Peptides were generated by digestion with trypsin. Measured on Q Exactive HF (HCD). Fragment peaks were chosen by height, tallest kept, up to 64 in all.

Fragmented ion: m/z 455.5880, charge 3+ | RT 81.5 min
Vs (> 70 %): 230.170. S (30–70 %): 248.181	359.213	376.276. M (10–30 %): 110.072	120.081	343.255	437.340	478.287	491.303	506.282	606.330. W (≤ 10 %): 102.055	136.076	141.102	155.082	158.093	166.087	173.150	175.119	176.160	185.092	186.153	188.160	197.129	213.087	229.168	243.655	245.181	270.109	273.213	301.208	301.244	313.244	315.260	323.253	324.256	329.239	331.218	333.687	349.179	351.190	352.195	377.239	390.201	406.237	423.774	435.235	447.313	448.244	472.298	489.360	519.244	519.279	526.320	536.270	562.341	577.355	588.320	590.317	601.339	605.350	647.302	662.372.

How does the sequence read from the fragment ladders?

The precursor m/z of 455.5880 at charge 3+ translates to a neutral mass of 1363.742 Da.

The y series is read from the C-terminus and starts from water plus a proton (19.018):
y1 376.276: +357.258 = K(+229.16)
y2 491.303: +115.027 = D
y3 606.330: +115.027 = D
Beyond the last y ion, up to the whole peptide (MH+): 758.42 = an unresolved gap

Start at 1.007 (a proton) and follow the b series from the N-terminus:
b1 359.213: +358.206 = E with the terminal +229.16
b2 506.282: +147.069 = F
b3 605.350: +99.068 = V
b4 662.372: +57.022 = G

From b 662.372, y 606.330 and the neutral mass: 97.05 = P

The spectrum matches [TMT6plex]-EFVGPDDK[TMT6plex], whose calculated mass is 1363.739 Da.

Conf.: 0.99
Fragment assignments:
376.276  y1+
491.303  y2+
606.330  y3+
352.195  y4++
359.213  b1+
506.282  b2+
605.350  b3+
662.372  b4+
588.320  y3-H2O+
331.218  a1+
478.287  a2+
577.355  a3+
270.109  internal-GPD
102.055  E immonium
120.081  F immonium
230.170  whole tag